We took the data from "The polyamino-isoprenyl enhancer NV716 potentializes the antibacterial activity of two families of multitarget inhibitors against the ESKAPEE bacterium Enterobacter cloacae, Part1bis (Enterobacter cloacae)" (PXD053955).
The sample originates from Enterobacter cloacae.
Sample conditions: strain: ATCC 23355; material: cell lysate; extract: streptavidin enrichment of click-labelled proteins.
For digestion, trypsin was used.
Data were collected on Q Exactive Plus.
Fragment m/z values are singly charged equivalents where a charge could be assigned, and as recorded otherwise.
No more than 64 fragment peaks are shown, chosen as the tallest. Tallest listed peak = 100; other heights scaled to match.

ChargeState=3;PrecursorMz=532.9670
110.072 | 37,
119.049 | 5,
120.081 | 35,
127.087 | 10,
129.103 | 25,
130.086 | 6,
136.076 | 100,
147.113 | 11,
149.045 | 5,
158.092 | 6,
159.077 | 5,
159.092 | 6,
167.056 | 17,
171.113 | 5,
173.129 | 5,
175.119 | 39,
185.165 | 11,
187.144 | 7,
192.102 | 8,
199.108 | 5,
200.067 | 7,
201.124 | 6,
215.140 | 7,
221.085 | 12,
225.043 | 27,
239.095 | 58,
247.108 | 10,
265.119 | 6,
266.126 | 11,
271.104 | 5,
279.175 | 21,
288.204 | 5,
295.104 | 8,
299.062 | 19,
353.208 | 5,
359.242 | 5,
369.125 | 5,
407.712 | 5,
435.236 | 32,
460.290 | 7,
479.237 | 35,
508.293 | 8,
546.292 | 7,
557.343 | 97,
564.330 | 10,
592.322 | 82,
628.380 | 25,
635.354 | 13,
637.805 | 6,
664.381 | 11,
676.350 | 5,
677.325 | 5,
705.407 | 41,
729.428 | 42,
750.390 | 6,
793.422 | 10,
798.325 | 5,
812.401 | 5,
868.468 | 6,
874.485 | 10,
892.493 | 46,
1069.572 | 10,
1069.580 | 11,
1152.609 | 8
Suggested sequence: HQVNILYTAPTAIR, 0.99
PTMs: none | Calculated mass: 1595.8784 Da | Mass error: +0.5 ppm | Bonds covered: 11 of 13 | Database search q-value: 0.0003 | Order not fixed by the main ion series: H1-Q2, V3-N4
Marked peaks:
imm. H	110.072
imm. Y	136.076
y1-NH3	158.092
internal PT-CO	171.113
y1	175.119
internal PT	199.108
internal YT-H2O	247.108
internal YT	265.119
b2	266.126
y5++	279.175
y2	288.204
b6++	353.208
y3	359.242
y4	460.290
b4	479.237
y5	557.343
a5	564.330
b5	592.322
y6	628.380
b6	705.407
y7	729.428
b7	868.468
y8-H2O	874.485
y8	892.493